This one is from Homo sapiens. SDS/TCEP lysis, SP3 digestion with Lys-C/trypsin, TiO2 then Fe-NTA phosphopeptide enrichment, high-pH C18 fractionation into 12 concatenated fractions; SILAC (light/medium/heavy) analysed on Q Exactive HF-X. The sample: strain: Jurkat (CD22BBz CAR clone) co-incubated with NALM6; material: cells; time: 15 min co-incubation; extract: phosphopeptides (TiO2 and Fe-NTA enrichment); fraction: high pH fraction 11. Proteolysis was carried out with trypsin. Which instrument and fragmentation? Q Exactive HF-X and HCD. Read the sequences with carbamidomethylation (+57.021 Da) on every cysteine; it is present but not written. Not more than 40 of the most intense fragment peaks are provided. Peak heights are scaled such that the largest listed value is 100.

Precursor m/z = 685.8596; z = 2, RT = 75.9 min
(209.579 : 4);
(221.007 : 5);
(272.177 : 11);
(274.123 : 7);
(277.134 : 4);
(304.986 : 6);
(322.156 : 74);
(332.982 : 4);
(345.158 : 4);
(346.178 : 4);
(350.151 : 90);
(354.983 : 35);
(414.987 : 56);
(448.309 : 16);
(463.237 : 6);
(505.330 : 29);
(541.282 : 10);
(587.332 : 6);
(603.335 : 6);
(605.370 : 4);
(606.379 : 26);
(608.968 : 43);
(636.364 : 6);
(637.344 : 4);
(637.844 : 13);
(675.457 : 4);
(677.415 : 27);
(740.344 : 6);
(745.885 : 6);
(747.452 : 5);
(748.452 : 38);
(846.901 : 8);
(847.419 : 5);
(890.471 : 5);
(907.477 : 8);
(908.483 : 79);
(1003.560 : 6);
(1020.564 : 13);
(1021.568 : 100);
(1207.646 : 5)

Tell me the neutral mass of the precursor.
Using (m/z − 1.00728) × 2, the mass is 1369.705 Da.

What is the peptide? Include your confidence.
1) YWLCAATGPSIK[Label:2H(4)] (99%)

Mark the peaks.
448.309 -> y(4) | 505.330 -> y(5) | 606.379 -> y(6) | 677.415 -> y(7) | 748.452 -> y(8) | 908.483 -> y(9) | 1021.568 -> y(10) | 1207.646 -> y(11) | 350.151 -> b(2) | 463.237 -> b(3) | 890.471 -> y(9)-H2O | 1003.560 -> y(10)-H2O | 322.156 -> a(2) | 274.123 -> internal LC | 345.158 -> internal LCA